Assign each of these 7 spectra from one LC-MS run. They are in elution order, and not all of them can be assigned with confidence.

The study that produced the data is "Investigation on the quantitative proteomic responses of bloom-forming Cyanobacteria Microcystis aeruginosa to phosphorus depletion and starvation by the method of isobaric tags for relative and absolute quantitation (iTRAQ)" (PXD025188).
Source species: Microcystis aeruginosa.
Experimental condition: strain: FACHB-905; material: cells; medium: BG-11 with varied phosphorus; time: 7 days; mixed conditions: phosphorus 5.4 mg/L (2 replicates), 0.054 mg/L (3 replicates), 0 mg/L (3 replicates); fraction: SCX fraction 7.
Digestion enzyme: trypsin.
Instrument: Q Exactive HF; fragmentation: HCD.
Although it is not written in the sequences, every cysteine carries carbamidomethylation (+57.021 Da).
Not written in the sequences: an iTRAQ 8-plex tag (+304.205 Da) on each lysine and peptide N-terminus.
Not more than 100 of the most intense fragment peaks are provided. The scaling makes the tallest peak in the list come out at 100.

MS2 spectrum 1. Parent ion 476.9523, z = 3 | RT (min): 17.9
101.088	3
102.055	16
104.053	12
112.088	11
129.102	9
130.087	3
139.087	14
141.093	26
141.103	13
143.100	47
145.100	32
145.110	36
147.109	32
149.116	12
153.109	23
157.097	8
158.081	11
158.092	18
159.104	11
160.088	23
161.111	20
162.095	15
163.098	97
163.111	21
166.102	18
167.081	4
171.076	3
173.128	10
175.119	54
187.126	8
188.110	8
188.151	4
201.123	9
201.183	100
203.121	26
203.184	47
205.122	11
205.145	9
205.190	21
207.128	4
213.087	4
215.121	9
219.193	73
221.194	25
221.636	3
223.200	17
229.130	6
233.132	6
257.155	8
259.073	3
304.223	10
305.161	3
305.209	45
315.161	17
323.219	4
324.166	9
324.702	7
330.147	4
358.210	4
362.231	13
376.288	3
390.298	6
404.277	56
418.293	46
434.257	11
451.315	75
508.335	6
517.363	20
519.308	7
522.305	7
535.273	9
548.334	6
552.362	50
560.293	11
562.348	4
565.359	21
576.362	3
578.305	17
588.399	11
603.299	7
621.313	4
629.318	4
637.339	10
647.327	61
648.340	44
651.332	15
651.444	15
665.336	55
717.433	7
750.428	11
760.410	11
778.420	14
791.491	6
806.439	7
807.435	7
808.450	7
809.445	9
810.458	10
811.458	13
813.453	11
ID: not identified
Precursor neutral mass: 1427.835 Da

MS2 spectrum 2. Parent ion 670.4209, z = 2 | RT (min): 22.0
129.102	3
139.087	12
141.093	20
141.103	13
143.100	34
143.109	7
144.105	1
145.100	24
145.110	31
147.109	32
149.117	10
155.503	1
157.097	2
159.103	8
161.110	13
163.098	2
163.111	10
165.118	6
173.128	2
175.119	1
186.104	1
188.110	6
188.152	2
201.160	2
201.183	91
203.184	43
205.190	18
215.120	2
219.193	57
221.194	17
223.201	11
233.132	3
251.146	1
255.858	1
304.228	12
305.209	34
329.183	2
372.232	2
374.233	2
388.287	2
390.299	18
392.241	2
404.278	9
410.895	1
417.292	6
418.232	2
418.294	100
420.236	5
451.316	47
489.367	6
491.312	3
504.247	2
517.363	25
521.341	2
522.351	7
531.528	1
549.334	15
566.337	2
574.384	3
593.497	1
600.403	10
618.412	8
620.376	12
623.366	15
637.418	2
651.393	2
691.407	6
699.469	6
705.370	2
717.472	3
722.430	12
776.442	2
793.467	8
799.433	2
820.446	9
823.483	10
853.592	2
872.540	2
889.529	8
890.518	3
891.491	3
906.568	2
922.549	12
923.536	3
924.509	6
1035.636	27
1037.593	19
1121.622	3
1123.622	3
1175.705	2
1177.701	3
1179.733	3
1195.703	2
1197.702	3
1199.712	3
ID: LVTVGDK - 0.90
Backbone bonds with an ion: 6 of 6
Precursor neutral mass: 1338.827 Da
Fragment matches: 305.209 [intact tag], 390.299 [a1], 418.294 [b1], 451.316 [y1], 489.367 [a2], 517.363 [b2], 566.337 [y2], 600.403 [b3-H2O], 618.412 [b3], 623.366 [y3], 699.469 [b4-H2O], 717.472 [b4], 722.430 [y4], 823.483 [y5], 889.529 [b6], 922.549 [y6]

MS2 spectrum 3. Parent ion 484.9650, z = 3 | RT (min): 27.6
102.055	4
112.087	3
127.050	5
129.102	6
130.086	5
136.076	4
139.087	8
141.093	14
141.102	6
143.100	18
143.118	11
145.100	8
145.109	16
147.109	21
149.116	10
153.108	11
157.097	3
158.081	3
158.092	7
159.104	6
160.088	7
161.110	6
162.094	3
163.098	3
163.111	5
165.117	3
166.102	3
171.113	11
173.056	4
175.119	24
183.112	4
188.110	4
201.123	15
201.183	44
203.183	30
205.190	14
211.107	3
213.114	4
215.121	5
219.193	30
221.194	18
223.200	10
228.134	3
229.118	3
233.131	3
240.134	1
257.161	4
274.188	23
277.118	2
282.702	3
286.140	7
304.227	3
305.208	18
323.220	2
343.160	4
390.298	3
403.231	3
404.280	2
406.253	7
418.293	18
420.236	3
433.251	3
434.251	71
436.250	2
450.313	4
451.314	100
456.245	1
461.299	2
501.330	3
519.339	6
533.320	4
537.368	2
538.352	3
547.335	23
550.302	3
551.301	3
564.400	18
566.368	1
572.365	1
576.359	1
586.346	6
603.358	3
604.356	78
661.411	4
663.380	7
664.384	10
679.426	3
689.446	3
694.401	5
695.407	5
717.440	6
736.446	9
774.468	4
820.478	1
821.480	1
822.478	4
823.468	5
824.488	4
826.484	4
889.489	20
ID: ELGLGDIK - 0.95
Backbone bonds with an ion: 7 of 7
Precursor neutral mass: 1451.873 Da
Fragment matches: 102.055 [imm. E], 228.134 [internal-GLG], 274.188 [y2-NH3++], 282.702 [y2++], 286.140 [internal-LGD], 305.208 [intact tag], 343.160 [internal-GLGD], 406.253 [a1], 434.251 [b1], 451.314 [y1], 519.339 [a2], 547.335 [b2], 564.400 [y2], 576.359 [a3], 586.346 [b3-H2O], 604.356 [b3], 661.411 [y3-H2O], 679.426 [y3], 689.446 [a4], 717.440 [b4], 736.446 [y4], 774.468 [b5], 889.489 [b6]

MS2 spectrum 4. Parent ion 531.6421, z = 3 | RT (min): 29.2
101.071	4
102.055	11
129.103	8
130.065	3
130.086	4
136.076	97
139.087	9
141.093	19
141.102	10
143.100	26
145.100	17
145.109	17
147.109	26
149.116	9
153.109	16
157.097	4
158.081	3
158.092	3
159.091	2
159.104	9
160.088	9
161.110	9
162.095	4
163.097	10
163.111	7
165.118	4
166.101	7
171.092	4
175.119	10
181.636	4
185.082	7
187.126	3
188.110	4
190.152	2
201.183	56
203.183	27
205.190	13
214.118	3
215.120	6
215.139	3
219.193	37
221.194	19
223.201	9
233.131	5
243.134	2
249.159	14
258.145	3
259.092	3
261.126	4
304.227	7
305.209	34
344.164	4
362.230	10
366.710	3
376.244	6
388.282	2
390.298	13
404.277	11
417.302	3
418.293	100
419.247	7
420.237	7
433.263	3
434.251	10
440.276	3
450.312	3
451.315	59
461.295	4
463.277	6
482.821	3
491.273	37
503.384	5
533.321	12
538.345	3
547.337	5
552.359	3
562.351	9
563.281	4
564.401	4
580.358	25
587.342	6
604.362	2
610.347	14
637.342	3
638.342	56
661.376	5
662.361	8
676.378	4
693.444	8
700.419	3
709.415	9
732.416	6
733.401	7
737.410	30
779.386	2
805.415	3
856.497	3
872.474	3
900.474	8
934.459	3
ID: GEFVYIEK - 0.95
Backbone bonds with an ion: 7 of 7
Precursor neutral mass: 1591.904 Da
Fragment matches: 102.055 [imm. E], 136.076 [imm. Y], 305.209 [intact tag], 362.230 [b1], 420.237 [y4-NH3++], 451.315 [y1], 463.277 [a2], 491.273 [b2], 562.351 [y2-H2O], 580.358 [y2], 610.347 [a3], 638.342 [b3], 693.444 [y3], 709.415 [a4], 737.410 [b4], 856.497 [y4], 872.474 [a5], 900.474 [b5]

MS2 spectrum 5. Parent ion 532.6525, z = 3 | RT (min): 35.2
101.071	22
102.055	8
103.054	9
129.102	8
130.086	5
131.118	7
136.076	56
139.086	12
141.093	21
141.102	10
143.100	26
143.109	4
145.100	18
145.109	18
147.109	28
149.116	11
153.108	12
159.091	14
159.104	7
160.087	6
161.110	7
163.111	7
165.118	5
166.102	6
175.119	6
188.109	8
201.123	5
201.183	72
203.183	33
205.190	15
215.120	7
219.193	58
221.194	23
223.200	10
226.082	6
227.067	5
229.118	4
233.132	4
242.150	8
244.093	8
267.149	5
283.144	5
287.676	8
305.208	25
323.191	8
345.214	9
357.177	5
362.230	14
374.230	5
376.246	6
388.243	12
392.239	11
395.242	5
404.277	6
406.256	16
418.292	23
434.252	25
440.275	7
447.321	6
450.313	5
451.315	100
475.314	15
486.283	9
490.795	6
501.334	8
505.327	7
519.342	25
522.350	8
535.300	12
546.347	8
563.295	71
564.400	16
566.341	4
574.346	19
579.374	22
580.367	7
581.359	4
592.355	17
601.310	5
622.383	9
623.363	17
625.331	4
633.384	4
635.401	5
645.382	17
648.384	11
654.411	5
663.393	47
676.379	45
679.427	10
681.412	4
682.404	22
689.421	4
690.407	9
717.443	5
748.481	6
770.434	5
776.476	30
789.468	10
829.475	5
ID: EEILQDLK - 0.95
Backbone bonds with an ion: 7 of 7
Precursor neutral mass: 1594.936 Da
Fragment matches: 101.071 [imm. Q], 102.055 [imm. E], 357.177 [internal-LQD], 395.242 [y4-H2O++], 406.256 [a1], 434.252 [b1], 451.315 [y1], 535.300 [a2], 563.295 [b2], 564.400 [y2], 648.384 [a3], 676.379 [b3], 679.427 [y3], 789.468 [b4]

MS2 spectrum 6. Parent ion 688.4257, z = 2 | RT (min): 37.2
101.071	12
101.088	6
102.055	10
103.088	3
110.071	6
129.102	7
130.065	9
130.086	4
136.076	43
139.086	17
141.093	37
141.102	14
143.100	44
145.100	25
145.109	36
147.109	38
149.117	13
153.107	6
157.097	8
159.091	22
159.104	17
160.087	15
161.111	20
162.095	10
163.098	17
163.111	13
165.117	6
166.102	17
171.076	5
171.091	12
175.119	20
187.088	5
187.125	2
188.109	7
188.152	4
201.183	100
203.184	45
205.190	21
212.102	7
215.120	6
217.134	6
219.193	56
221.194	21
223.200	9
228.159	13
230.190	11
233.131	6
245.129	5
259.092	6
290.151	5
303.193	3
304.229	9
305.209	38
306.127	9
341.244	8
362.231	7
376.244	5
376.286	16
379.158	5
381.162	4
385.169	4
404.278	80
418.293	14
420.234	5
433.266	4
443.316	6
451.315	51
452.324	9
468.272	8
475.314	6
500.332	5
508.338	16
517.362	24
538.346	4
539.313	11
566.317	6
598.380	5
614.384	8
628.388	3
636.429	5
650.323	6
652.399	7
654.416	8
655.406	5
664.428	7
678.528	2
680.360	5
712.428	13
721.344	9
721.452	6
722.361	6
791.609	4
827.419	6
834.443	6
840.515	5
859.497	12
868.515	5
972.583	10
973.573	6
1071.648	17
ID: VLFGFGK - 0.90
Backbone bonds with an ion: 6 of 6
Precursor neutral mass: 1374.837 Da
Fragment matches: 305.209 [intact tag], 376.286 [a1], 404.278 [b1], 451.315 [y1], 508.338 [y2], 517.362 [b2], 636.429 [a3], 655.406 [y3], 664.428 [b3], 712.428 [y4], 721.452 [b4], 859.497 [y5], 868.515 [b5], 972.583 [y6]

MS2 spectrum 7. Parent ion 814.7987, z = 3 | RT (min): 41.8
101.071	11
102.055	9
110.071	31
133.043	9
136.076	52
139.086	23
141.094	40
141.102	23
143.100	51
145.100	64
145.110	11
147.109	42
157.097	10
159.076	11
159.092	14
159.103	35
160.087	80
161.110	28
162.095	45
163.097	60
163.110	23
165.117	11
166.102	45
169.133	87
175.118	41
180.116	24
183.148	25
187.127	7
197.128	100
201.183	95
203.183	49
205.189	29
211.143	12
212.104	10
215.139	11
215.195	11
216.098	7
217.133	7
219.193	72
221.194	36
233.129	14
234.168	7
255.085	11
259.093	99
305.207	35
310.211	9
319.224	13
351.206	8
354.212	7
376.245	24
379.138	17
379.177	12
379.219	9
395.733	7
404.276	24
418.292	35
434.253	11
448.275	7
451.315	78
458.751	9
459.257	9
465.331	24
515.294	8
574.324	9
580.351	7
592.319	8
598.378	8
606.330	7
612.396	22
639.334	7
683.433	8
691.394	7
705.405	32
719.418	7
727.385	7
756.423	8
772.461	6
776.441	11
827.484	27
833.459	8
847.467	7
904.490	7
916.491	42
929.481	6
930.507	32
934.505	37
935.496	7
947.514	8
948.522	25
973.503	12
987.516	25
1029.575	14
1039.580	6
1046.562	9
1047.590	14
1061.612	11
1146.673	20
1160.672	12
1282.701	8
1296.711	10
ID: unknown
Precursor neutral mass: 2441.374 Da